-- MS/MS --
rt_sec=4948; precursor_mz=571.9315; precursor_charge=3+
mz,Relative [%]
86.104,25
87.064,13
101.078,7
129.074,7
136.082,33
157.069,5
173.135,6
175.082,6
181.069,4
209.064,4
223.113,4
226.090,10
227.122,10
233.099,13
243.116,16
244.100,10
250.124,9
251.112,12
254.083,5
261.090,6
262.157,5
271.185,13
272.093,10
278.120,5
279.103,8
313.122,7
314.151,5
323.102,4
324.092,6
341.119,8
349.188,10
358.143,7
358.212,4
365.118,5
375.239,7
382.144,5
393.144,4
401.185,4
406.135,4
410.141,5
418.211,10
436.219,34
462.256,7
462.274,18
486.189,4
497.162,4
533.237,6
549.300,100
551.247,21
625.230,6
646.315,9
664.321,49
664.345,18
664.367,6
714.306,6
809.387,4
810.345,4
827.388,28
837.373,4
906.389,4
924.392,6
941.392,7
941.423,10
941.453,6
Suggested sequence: GANQDSSINYDSSSRL [good]
Chemical formula: C68H108N22O30; Cleavages seen: 7 of 15; Precursor neutral mass: 1712.773 Da; Order not shown by the fragments: G1-D5, S6-I8, S14-L16
Labelled peaks: 375.239 is y3, 462.274 is y4, 549.300 is y5, 664.321 is y6, 827.388 is y7, 941.423 is y8, 486.189 is b5, 358.212 is y3-NH3, 646.315 is y6-H2O, 809.387 is y7-H2O, 924.392 is y8-NH3

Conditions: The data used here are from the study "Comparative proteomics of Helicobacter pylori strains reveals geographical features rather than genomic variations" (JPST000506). Conditions of this sample: organism: Helicobacter pylori. Proteins were subjected to digestion with trypsin.